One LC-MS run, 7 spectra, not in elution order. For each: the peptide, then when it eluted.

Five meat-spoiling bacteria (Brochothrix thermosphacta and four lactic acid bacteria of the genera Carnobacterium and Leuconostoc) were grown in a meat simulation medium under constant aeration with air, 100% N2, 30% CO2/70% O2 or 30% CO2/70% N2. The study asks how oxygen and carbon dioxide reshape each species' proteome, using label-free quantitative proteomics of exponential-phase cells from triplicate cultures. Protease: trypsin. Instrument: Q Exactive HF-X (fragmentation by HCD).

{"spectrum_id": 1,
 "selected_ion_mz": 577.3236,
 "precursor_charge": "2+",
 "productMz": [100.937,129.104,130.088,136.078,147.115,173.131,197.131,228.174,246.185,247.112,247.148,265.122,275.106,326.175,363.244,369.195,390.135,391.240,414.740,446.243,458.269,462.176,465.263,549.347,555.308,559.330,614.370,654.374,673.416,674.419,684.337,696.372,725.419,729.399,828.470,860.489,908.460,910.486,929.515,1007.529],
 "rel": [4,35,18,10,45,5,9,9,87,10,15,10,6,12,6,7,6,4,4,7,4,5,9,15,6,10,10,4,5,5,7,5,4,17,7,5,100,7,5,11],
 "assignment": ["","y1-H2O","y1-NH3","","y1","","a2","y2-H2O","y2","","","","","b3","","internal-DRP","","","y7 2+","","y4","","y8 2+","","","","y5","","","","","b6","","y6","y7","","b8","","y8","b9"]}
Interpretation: (pyro)-QITVDRPDVK
Confidence: 99%
tR = 38.8 min

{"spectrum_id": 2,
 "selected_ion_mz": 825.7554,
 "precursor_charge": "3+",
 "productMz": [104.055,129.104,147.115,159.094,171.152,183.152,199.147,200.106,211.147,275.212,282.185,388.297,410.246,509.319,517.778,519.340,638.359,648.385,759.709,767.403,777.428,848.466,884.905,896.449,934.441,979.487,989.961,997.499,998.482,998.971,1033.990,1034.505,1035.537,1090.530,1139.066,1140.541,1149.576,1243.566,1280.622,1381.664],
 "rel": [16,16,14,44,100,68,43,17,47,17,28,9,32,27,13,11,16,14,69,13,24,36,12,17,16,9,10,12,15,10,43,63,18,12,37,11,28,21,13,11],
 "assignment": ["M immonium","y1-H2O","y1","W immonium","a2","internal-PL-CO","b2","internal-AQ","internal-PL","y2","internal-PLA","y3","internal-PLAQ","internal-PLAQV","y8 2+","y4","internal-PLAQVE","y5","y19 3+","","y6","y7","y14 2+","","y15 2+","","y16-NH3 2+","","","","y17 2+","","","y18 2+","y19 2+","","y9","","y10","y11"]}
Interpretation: VVPLAQVEEETMDWAEEMLKK
Confidence: 99%
tR = 69.3 min

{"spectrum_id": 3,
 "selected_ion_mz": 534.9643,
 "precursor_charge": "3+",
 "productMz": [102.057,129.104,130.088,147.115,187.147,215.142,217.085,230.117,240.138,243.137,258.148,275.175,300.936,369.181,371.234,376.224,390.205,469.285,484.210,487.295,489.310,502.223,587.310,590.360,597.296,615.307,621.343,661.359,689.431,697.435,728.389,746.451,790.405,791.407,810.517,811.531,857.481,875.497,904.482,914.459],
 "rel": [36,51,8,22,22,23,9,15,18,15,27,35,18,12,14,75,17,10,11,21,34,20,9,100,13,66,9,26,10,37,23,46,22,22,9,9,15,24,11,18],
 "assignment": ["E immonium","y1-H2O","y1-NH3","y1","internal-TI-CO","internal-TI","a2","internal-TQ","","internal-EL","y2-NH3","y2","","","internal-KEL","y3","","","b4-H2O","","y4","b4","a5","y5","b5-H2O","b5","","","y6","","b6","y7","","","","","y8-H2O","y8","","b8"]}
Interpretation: DEKELIEGVTITQK
Confidence: 99%
Apparently also in the isolation window: KAISSPLLEASIDGAK, charge 3, m/z 533.98; its peaks: y4 390.21, b5 487.30, y7 661.36, b7 697.44, y8 790.41, b8 810.52
tR = 45.4 min

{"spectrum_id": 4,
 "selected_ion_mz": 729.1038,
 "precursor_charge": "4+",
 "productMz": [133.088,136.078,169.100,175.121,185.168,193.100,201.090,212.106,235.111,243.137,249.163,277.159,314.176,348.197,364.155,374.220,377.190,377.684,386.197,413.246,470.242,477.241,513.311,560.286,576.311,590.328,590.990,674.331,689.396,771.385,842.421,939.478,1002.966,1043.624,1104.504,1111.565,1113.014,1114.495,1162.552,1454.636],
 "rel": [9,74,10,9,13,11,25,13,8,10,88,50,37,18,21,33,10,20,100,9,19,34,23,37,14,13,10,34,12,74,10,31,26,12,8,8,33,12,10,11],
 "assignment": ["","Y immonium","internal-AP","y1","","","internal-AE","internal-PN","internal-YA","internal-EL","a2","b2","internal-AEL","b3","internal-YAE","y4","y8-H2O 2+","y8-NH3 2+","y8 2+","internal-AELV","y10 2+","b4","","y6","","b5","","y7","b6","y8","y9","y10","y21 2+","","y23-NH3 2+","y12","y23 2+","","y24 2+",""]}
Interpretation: IYAELVGYGSTGDAHHMTAPAPNGEGAAR
Confidence: 99%
tR = 42.3 min

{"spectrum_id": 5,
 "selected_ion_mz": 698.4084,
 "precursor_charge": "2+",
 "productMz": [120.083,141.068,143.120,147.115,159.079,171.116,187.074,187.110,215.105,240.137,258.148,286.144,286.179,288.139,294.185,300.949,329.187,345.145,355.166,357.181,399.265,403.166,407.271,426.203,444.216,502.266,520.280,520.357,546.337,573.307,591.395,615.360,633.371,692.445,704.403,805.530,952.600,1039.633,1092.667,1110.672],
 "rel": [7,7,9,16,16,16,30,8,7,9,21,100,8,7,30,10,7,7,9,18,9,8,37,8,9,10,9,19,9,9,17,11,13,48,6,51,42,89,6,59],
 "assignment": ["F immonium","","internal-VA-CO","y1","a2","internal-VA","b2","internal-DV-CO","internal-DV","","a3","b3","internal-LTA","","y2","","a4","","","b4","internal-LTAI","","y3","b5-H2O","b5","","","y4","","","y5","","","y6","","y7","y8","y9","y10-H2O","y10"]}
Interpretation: ADVASFLTAILFK
Confidence: 99%
tR = 69.3 min

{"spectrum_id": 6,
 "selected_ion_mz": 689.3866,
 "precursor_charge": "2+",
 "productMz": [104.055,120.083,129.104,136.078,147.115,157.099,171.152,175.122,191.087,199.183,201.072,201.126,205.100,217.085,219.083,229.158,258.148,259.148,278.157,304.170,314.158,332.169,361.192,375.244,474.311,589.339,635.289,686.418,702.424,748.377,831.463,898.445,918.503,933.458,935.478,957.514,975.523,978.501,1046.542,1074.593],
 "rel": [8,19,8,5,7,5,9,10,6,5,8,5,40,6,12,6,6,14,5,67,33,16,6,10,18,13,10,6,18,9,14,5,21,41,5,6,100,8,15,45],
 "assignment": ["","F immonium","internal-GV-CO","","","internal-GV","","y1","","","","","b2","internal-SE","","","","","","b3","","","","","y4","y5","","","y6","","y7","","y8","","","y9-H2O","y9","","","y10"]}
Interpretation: FGVVGSEIDSVIR
Confidence: 90%
Apparently also in the isolation window: MSLLGQLNQDMK, charge 2, m/z 689.36; its peaks: y1 147.12, b2 219.08, y2 278.16, b3 332.17, y5 635.29, y6 748.38, y8 933.46, y9 1046.54
tR = 54.6 min

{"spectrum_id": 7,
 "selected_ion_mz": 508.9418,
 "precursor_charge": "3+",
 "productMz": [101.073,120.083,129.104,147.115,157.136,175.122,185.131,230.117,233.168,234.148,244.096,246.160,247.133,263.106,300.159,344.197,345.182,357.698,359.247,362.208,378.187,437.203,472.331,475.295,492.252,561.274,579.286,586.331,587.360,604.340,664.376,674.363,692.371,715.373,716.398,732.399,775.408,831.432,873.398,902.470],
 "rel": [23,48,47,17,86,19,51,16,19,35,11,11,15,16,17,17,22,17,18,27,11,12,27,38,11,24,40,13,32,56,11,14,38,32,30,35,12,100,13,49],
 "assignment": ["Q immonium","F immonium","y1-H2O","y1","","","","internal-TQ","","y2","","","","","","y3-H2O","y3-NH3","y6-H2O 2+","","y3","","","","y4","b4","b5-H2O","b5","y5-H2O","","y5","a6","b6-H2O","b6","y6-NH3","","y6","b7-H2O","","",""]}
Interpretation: KFTDSLTQEIQSK
Confidence: 99%
tR = 42.1 min